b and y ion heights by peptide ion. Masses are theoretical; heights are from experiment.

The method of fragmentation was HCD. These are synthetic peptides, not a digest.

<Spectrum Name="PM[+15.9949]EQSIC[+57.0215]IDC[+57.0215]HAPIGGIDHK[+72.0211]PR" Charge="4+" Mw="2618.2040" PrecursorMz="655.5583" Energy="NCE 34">
<mz_array>175.119 245.095 272.172 305.177 362.690 374.138 457.249 472.288 476.254 502.197 581.322 589.229 609.347 616.841 685.370 702.313 724.374 894.479 951.501 959.457 1161.637 1232.675</mz_array>
<intensity_array>55 61 55 57 25 20 22 56 33 24 76 21 94 39 22 19 47 16 71 37 100 16</intensity_array>
<assignment>"y1" "b2" "y2" "y4^2+" "y5^2+" "b3" "y12^3+" "y3" "y8^2+" "b4" "y10^2+" "b5" "y4" "y11^2+" "y12^2+" "b6" "y5" "y7" "y8" "y16^2+" "y10" "y11"</assignment>
</Spectrum>

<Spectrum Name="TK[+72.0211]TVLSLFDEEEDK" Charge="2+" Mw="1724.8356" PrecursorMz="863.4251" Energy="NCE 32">
<mz_array>147.113 262.140 302.171 403.219 456.185 512.727 520.225 615.371 649.268 702.403 764.294 815.487 911.363 962.556 1024.447 1077.583 1111.479 1224.563 1323.631 1424.679</mz_array>
<intensity_array>14 15 100 54 4 2 14 6 28 3 19 2 27 1 26 1 69 41 28 46</intensity_array>
<assignment>"y1" "y2" "b2" "b3" "y7^2+" "y8^2+" "y4" "b5" "y5" "b6" "y6" "b7" "y7" "b8" "y8" "b9" "y9" "y10" "y11" "y12"</assignment>
</Spectrum>

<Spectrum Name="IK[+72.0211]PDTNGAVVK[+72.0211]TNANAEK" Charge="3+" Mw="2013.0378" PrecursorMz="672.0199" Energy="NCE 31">
<mz_array>147.113 276.155 347.193 371.193 399.703 411.260 435.222 461.235 474.243 523.777 526.287 532.273 637.341 646.315 694.362 747.363 777.412 798.399 802.400 869.436 934.473 947.479 968.505 1046.548 1145.616 1273.675</mz_array>
<intensity_array>100 15 33 17 28 3 20 10 21 12 13 31 14 71 1 55 7 12 2 31 1 44 3 14 9 2</intensity_array>
<assignment>"y1" "y2" "y3" "b6^2+" "b7^2+" "b3" "b8^2+" "y4" "y8^2+" "y9^2+" "b4" "y5" "y12^2+" "y6" "y13^2+" "y7" "b14^2+" "b7" "y15^2+" "b8" "b17^2+" "y8" "b9" "y9" "y10" "y12"</assignment>
</Spectrum>

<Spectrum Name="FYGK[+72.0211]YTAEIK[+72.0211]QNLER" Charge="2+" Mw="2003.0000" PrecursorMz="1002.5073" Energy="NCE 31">
<mz_array>175.119 304.162 311.139 368.160 417.246 531.289 551.299 568.277 573.279 659.347 731.340 794.388 832.388 859.463 903.425 928.973 972.547 1032.467 1101.590 1145.551 1172.627 1273.675 1436.738 1636.854 1693.875</mz_array>
<intensity_array>72 16 43 14 10 37 2 53 1 40 16 3 4 78 18 3 58 5 43 8 94 95 100 9 7</intensity_array>
<assignment>"y1" "y2" "b2" "b3" "y3" "y4" "y8^2+" "b4" "b9^2+" "y5" "b5" "b12^2+" "b6" "y6" "b7" "y14^2+" "y7" "b8" "y8" "b9" "y9" "y10" "y11" "y12" "y13"</assignment>
</Spectrum>

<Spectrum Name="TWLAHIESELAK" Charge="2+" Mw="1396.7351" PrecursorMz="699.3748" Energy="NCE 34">
<mz_array>147.113 218.150 288.134 331.234 401.218 460.277 463.751 555.811 676.351 789.435 851.441 926.494 997.531 1067.516 1110.615</mz_array>
<intensity_array>100 75 53 11 13 16 16 17 26 19 19 40 26 19 15</intensity_array>
<assignment>"y1" "y2" "b2" "y3" "b3" "y4" "y8^2+" "y10^2+" "y6" "y7" "b7" "y8" "y9" "b9" "y10"</assignment>
</Spectrum>

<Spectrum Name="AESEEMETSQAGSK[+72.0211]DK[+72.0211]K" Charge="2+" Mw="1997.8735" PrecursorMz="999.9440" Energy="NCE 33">
<mz_array>147.113 201.087 288.119 347.229 417.162 462.256 546.204 662.372 677.245 749.404 806.287 806.425 877.463 907.335 1005.521 1092.553 1193.463 1193.601 1322.643 1453.684 1582.726 1798.801</mz_array>
<intensity_array>18 48 22 80 18 44 22 34 9 35 7 100 94 4 19 79 4 90 54 37 15 4</intensity_array>
<assignment>"y1" "b2" "b3" "y2" "b4" "y3" "b5" "y4" "b6" "y5" "b7" "y6" "y7" "b8" "y8" "y9" "b11" "y10" "y11" "y12" "y13" "y15"</assignment>
</Spectrum>

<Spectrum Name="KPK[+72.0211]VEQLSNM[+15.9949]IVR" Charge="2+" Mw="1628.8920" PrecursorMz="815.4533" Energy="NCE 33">
<mz_array>175.119 226.155 274.187 368.195 387.271 426.271 525.340 622.321 654.382 735.382 751.406 782.441 848.466 895.525 976.524 1105.567 1204.635 1404.752 1501.804</mz_array>
<intensity_array>100 47 18 12 14 43 39 16 20 44 99 17 32 18 46 84 79 42 32</intensity_array>
<assignment>"y1" "b2" "y2" "y6^2+" "y3" "b3" "b4" "b10^2+" "b5" "y6" "y12^2+" "b6" "y7" "b7" "y8" "y9" "y10" "y11" "y12"</assignment>
</Spectrum>

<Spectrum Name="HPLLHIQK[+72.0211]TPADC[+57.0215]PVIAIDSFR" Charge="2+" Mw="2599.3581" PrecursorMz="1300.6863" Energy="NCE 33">
<mz_array>175.119 235.119 348.203 409.219 461.287 524.246 598.346 708.367 711.430 821.452 1017.573 1039.605 1423.769</mz_array>
<intensity_array>29 57 16 100 65 13 31 35 33 15 30 20 16</intensity_array>
<assignment>"y1" "b2" "b3" "y3" "b4" "y4" "b5" "y6" "b6" "y7" "y9" "b8" "b12"</assignment>
</Spectrum>

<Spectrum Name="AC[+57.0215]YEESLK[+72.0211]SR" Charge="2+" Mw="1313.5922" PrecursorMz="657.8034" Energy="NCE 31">
<mz_array>175.119 262.151 331.695 460.738 462.267 542.269 575.351 662.383 791.426 920.468 1083.532</mz_array>
<intensity_array>100 7 1 1 6 2 6 21 20 23 50</intensity_array>
<assignment>"y1" "y2" "y5^2+" "y7^2+" "y3" "y8^2+" "y4" "y5" "y6" "y7" "y8"</assignment>
</Spectrum>

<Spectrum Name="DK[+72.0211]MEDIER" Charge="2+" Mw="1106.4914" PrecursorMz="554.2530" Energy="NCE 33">
<mz_array>175.119 304.162 316.150 417.246 447.191 496.740 532.273 576.233 661.315 792.356</mz_array>
<intensity_array>20 5 28 19 4 2 18 1 42 100</intensity_array>
<assignment>"y1" "y2" "b2" "y3" "b3" "y7^2+" "y4" "b4" "y5" "y6"</assignment>
</Spectrum>

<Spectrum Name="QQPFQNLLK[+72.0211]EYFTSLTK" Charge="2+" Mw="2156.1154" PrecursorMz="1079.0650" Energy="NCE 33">
<mz_array>147.113 248.160 257.124 361.245 448.277 549.324 696.393 859.456 988.499 1188.615 1301.699 1528.826</mz_array>
<intensity_array>52 93 100 25 56 72 84 50 84 86 52 19</intensity_array>
<assignment>"y1" "y2" "b2" "y3" "y4" "y5" "y6" "y7" "y8" "y9" "y10" "y12"</assignment>
</Spectrum>

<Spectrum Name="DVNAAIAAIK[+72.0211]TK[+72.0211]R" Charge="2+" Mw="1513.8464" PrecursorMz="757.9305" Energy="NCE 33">
<mz_array>175.119 215.103 329.146 375.235 400.183 471.220 584.304 655.341 700.417</mz_array>
<intensity_array>45 45 100 4 98 71 16 4 5</intensity_array>
<assignment>"y1" "b2" "b3" "y2" "b4" "b5" "b6" "b7" "y12^2+"</assignment>
</Spectrum>

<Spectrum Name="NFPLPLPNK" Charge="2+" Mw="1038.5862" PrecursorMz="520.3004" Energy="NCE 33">
<mz_array>147.113 261.156 262.119 284.676 341.218 358.208 359.171 389.745 471.293 568.345 681.429 778.482</mz_array>
<intensity_array>14 5 13 5 1 98 8 6 6 100 11 75</intensity_array>
<assignment>"y1" "y2" "b2" "y5^2+" "y6^2+" "y3" "b3" "y7^2+" "y4" "y5" "y6" "y7"</assignment>
</Spectrum>